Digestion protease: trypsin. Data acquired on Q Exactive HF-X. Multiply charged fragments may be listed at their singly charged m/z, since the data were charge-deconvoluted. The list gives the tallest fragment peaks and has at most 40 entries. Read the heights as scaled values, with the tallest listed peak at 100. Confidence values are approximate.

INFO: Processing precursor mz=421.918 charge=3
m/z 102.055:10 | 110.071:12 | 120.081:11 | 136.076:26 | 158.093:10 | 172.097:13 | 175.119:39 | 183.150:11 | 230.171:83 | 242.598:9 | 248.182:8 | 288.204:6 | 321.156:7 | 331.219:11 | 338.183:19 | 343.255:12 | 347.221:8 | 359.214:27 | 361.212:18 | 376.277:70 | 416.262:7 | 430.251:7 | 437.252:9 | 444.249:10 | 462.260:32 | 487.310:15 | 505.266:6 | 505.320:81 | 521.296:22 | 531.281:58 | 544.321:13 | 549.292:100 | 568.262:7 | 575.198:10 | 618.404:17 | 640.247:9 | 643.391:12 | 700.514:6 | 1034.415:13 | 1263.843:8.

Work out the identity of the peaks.
376.28: y1 +K(tmt) | 505.32: y2 +E | 618.40: y3 +L | 361.21: b1 +(tmt)-M | 462.26: b2 +T | 549.29: b3 +S | 487.31: y2-H2O | 444.25: b2-H2O | 531.28: b3-H2O | 521.30: a3 | 102.06: immonium E | 230.17: cleaved tag

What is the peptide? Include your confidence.
(tmt)-MTSPLEK(tmt) (98%)

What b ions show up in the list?
b1, b2 and b3.

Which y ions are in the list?
y1, y2 and y3.

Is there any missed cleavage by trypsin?
No site was missed.

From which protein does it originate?
NAD-dependent malic enzyme, mitochondrial (ME2, P23368), residues 75 to 81.